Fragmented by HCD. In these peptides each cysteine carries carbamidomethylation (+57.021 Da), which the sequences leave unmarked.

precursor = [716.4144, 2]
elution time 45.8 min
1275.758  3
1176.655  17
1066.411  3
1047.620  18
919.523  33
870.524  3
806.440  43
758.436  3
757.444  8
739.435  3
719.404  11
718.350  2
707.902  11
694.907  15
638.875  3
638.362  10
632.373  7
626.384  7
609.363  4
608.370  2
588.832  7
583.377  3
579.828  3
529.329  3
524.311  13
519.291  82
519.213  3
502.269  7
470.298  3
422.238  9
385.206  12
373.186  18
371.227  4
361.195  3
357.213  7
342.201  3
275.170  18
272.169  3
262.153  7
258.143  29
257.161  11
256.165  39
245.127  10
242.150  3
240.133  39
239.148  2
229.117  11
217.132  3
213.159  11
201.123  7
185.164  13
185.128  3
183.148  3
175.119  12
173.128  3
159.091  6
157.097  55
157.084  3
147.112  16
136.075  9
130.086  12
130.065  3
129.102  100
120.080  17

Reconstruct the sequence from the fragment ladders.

Precursor record: m/z 716.4144 | charge 2+ | neutral mass 1430.814 Da.

Reading from the C-terminal end, the y series starts at water plus a proton (19.018):
y1 147.112: +128.094 = K
y2 275.170: +128.058 = Q
y3 422.238: +147.068 = F
y4 519.291: +97.053 = P
y5 632.373: +113.082 = L/I
y6 719.404: +87.031 = S
y7 806.440: +87.036 = S
y8 919.523: +113.083 = L/I
y9 1047.620: +128.097 = K
y10 1176.655: +129.035 = E
Last y ion to MH+: 255.17 = a gap, perhaps R + V

Stepping through the b ions from the N-terminus, beginning from a proton (1.007):
b 157.097: +156.090 = a gap, perhaps R, or G + V
b 256.165: +99.068 = V
b 385.206: +129.041 = E
b 626.384: +241.178 = a gap, perhaps K + L/I

Combined: <gap 156.090>VEKLSSLPFQK. These steps give only the mass of each gap. L is written for L/I.

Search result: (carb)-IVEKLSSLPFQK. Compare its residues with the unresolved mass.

(carb)-I accounts for the 156.090 gap (calc. 156.090).
Its calculated mass is 1430.813 Da, and the precursor gives 1430.814.

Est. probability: 99%
Fragment annotation: imm F 120.080, a1 129.102, y1-NH3 130.086, y1 147.112, b1 157.097, internal LS-CO 173.128, internal LS 201.123, internal PF-CO 217.132, internal VE 229.117, internal PF 245.127, b2 256.165, y2-H2O 257.161, y2-NH3 258.143, y2 275.170, b6(2+) 357.213, internal EKL 371.227, internal PFQ 373.186, b3 385.206, y3 422.238, internal VEKL 470.298, y4-NH3 502.269, y4 519.291, y9(2+) 524.311, y10-H2O(2+) 579.828, y10(2+) 588.832, b5-H2O 608.370, b5-NH3 609.363, b5 626.384, y5 632.373, y11(2+) 638.362, precursor-NH3(2+) 707.902, y6 719.404, y7 806.440, y8 919.523, y9 1047.620, y10 1176.655